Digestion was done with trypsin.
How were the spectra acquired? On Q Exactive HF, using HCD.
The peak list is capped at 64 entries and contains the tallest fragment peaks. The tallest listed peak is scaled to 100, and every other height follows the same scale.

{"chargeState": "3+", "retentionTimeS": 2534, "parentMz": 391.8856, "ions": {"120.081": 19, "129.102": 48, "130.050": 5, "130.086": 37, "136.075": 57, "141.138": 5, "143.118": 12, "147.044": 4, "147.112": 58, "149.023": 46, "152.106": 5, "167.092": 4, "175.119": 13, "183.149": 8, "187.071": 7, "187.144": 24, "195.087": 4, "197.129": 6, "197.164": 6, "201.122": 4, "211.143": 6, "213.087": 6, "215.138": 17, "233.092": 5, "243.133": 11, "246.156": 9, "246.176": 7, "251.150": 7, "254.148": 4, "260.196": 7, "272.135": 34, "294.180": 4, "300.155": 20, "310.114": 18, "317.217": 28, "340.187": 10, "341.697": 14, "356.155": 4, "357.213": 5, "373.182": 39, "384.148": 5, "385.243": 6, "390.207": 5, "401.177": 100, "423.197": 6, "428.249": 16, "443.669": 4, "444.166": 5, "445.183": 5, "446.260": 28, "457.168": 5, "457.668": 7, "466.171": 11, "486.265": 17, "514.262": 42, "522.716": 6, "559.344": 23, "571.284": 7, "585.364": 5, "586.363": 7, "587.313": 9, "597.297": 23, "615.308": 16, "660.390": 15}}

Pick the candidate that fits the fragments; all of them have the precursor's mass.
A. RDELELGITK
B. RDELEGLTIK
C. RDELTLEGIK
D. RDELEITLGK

C fits best.

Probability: 0.99
Explained peaks:
  147.11 y1
  260.20 y2
  317.22 y3
  446.26 y4
  559.34 y5
  660.39 y6
  272.14 b2
  401.18 b3
  514.26 b4
  615.31 b5
  129.10 y1-H2O
  130.09 y1-NH3
  428.25 y4-H2O
  384.15 b3-NH3
  597.30 b5-H2O
  373.18 a3
  486.27 a4
  587.31 a5
  187.07 EG internal
  187.14 LT-CO internal
  197.13 LT-H2O internal
  215.14 LT internal
  243.13 EL internal
  300.16 LEG internal